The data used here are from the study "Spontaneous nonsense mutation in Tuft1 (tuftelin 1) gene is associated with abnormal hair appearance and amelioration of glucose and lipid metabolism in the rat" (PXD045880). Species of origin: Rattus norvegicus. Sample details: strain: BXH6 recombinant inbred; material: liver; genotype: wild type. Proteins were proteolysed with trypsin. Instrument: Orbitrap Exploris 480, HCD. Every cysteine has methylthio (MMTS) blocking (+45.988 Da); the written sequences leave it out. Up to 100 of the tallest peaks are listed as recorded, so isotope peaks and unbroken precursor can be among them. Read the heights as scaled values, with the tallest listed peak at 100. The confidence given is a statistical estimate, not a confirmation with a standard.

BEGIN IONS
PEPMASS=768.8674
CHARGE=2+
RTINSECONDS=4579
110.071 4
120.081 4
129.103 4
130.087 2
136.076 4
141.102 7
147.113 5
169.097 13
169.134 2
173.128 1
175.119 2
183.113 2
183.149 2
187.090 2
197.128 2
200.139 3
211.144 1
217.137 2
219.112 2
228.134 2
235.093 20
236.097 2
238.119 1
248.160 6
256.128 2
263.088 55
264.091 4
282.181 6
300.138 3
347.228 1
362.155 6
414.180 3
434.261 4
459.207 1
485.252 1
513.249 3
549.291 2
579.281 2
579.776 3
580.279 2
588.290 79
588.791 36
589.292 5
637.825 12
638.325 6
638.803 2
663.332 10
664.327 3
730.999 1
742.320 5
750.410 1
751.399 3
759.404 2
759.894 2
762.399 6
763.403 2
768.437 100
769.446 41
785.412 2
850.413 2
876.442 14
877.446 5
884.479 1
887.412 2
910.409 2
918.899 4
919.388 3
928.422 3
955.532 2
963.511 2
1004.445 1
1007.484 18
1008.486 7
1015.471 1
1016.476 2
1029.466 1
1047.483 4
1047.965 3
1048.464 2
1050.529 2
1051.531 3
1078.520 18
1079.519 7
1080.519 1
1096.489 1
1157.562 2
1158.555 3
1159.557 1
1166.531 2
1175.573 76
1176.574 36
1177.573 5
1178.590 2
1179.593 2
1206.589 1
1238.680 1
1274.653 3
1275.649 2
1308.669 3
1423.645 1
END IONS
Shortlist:
1. LCVPAMNVNDSVTK (99%)
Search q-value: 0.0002 | Precursor neutral mass: 1535.720 Da | Order not shown by the fragments: none
Fragment matches: 147.113 is y1 | 248.160 is y2 | 347.228 is y3 | 434.261 is y4 | 549.291 is y5 | 663.332 is y6 | 762.399 is y7 | 876.442 is y8 | 1007.484 is y9 | 1078.520 is y10 | 1175.573 is y11 | 588.290 is y11 2+ | 1274.653 is y12 | 637.825 is y12 2+ | 1423.645 is y13 | 263.088 is b2 | 362.155 is b3 | 459.207 is b4 | 129.103 is y1-H2O | 130.087 is y1-NH3 | 1157.562 is y11-H2O | 1158.555 is y11-NH3 | 579.281 is y11-H2O 2+ | 579.776 is y11-NH3 2+ | 235.093 is a2 | 141.102 is int. PA-CO | 169.097 is int. PA | 169.134 is int. VP-CO | 197.128 is int. VP | 300.138 is int. PAM | 414.180 is int. PAMN | 513.249 is int. PAMNV | 236.097 is a2 iso1 | 264.091 is b2 iso1 | 580.279 is y11-NH3 2+ iso1 | 588.791 is y11 2+ iso1 | 589.292 is y11 2+ iso2 | 638.325 is y12 2+ iso1 | 763.403 is y7 iso1 | 877.446 is y8 iso1 | 1008.486 is y9 iso1 | 1079.519 is y10 iso1 | 1080.519 is y10 iso2 | 1159.557 is y11-NH3 iso1 | 1176.574 is y11 iso1 | 1177.573 is y11 iso2 | 1275.649 is y12 iso1